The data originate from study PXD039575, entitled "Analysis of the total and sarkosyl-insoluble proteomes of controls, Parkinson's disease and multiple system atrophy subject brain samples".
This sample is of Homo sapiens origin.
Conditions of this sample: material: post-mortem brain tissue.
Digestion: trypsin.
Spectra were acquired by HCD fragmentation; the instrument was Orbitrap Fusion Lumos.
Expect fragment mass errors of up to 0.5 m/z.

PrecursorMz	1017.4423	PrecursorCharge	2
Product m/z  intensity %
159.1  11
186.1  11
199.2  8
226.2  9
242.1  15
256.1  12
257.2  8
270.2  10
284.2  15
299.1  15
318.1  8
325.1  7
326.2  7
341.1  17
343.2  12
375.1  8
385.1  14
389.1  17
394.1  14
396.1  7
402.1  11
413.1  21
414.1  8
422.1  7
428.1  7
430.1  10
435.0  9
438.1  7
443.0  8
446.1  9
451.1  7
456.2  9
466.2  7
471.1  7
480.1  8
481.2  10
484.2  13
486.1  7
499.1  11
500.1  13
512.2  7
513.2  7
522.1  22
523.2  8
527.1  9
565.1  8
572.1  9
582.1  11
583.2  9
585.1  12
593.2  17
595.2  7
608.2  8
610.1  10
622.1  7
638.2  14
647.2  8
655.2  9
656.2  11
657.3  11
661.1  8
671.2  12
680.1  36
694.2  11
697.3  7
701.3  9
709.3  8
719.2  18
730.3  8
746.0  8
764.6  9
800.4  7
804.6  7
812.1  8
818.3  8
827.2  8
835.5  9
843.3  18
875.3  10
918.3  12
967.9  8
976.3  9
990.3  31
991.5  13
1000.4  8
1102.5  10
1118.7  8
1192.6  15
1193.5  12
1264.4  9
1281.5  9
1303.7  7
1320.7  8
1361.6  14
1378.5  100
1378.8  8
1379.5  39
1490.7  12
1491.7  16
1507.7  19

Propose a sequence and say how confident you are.
ADGPWEPYQFYSASC(cam)QK
Est. probability: 0.99

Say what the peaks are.
b4 at 341.1 | y3 at 435.0 | a5 at 499.1 | y4 at 522.1 | y4 isotope at 523.2 | b5 at 527.1 | y5 at 593.2 | b6-18 at 638.2 | b6 at 656.2 | y6 at 680.1 | y7 at 843.3 | y8 at 990.3 | y10 at 1281.5 | y11 at 1378.5 | y12 at 1507.7